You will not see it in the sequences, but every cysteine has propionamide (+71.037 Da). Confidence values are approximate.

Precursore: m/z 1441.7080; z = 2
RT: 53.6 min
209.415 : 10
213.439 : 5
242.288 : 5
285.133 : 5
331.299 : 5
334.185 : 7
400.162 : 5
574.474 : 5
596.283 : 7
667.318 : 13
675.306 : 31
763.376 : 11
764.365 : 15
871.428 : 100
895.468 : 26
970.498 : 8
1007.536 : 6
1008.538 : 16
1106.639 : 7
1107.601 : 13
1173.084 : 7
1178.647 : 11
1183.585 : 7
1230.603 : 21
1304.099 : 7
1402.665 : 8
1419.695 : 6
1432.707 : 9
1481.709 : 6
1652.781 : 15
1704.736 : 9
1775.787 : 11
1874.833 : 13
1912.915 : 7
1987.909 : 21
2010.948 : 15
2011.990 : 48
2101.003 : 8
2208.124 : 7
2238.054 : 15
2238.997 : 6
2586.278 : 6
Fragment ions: 675.306: y6, 871.428: y8, 970.498: y9, 1230.603: y11, 1704.736: y15, 1775.787: y16, 2101.003: y19, 1183.585: y21^2+, 895.468: b8, 1008.538: b9, 1107.601: b10, 1178.647: b11, 1652.781: b15, 1912.915: b17, 2011.990: b18, 2208.124: b20, 1173.084: b21^2+, 764.365: b7-H2O, 1432.707: parent-H2O^2+, 285.133: int HF, 334.185: int PVH, 400.162: int HFD, 596.283: int PVHFD, 667.318: int PVHFDA
Proposed peptides: {"TTQAN[Deamidated]KHIIVACEGNPYVPVHFDASV": "about even", "TTQ[Deamidated]ANKHIIVACEGNPYVPVHFDASV": "less likely"}
Positional isomers that this scan does not fully resolve.
From protein: Ribonuclease pancreatic (RNASE1, P61823)
Location: 125-150
Species: Bos taurus
Precursor neutral mass: 2881.401 Da

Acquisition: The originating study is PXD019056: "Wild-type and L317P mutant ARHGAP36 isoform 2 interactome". Species: Mus musculus. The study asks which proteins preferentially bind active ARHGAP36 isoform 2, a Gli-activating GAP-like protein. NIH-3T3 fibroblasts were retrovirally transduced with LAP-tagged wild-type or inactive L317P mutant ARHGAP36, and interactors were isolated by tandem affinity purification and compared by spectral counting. Proteolysis: trypsin.